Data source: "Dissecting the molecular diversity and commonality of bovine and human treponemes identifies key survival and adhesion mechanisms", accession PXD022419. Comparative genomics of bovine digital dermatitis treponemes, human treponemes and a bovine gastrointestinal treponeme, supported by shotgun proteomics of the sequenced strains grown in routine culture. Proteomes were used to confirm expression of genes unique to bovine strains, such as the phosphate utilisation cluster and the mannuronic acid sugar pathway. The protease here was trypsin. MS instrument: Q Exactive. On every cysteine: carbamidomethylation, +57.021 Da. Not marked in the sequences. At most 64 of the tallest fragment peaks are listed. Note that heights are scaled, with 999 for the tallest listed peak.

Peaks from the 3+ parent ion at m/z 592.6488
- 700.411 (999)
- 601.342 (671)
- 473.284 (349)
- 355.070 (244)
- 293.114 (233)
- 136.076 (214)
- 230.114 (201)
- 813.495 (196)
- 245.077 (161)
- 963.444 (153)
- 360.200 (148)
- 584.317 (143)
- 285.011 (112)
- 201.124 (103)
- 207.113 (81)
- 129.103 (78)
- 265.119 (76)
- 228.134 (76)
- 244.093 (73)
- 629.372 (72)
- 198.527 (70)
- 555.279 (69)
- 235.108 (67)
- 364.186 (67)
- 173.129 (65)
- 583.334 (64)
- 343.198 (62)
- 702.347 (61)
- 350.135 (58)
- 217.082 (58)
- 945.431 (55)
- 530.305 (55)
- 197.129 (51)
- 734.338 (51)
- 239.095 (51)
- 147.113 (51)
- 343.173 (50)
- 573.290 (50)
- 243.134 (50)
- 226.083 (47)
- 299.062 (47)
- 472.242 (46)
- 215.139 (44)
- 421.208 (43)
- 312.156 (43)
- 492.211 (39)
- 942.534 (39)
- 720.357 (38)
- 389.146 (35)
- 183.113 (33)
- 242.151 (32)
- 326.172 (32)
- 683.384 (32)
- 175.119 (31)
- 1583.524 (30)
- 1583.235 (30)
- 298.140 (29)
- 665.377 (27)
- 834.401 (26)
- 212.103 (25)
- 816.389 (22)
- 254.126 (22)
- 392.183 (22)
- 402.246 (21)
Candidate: TQLETFNEIVQLNRA
Estimated confidence: secure
Modifications: none; Elemental formula: C77H126N22O26; Mass error: +1.8 ppm; Matched intensity: 61%; Bonds covered: 11 of 14; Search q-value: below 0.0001; Source protein: (R)-2-hydroxyglutaryl-CoA dehydratase subunit beta (hgdB, A0A0B7GRP3); Position in protein: 368-382
Annotation:
* 212.103 = b2-H2O
* 215.139 = internal-LE-CO
* 226.083 = internal-NE-H2O
* 228.134 = internal-VQ
* 230.114 = b2
* 242.151 = internal-QL
* 243.134 = internal-LE
* 244.093 = internal-NE
* 326.172 = b3-NH3
* 343.173 = y3-NH3
* 343.198 = b3
* 360.200 = y3
* 472.242 = b4
* 473.284 = y4
* 492.211 = internal-ETFN
* 555.279 = b5-H2O
* 573.290 = b5
* 584.317 = y5-NH3
* 601.342 = y5
* 683.384 = y6-NH3
* 700.411 = y6
* 702.347 = b6-H2O
* 720.357 = b6
* 813.495 = y7
* 816.389 = b7-H2O
* 834.401 = b7
* 942.534 = y8
* 945.431 = b8-H2O
* 963.444 = b8